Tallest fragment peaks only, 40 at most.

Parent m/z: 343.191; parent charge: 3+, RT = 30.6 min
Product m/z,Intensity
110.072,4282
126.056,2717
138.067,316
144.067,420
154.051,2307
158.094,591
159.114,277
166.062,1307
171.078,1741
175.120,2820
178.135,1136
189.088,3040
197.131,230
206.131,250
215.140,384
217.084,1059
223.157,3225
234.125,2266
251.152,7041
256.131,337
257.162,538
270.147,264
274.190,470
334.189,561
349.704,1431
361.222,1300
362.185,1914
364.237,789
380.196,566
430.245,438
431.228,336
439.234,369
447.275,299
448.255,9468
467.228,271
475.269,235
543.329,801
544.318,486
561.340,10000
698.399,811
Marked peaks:
m/z 175.120: y1
m/z 274.190: y2
m/z 361.222: y3
m/z 448.255: y4
m/z 561.340: y5
m/z 698.399: y6
m/z 349.704: y6²⁺
m/z 217.084: b2
m/z 467.228: b4
m/z 158.094: y1-NH3
m/z 257.162: y2-NH3
m/z 430.245: y4-H2O
m/z 431.228: y4-NH3
m/z 543.329: y5-H2O
m/z 544.318: y5-NH3
m/z 189.088: a2
m/z 439.234: a4
m/z 223.157: internal LH-CO
m/z 251.152: internal LH
m/z 362.185: internal ELH-H2O
m/z 364.237: internal LHI
m/z 380.196: internal ELH
m/z 110.072: imm H
Leading candidate: SELHISSVR
Conf.: firm, 99%
Chemical formula: C43H74N14O15; Calculated monoisotopic mass: 1026.5458 Da; Share of listed intensity explained: 78%; Bonds covered: 7 of 8; From protein: Follistatin-related protein 4 (FSTL4, Q6MZW2); Organism: Homo sapiens; Observed mass: 1026.551 Da; Residues the ladder does not order: S1-E2

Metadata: The specimen is from Homo sapiens. Fragmentation was carried out by HCD.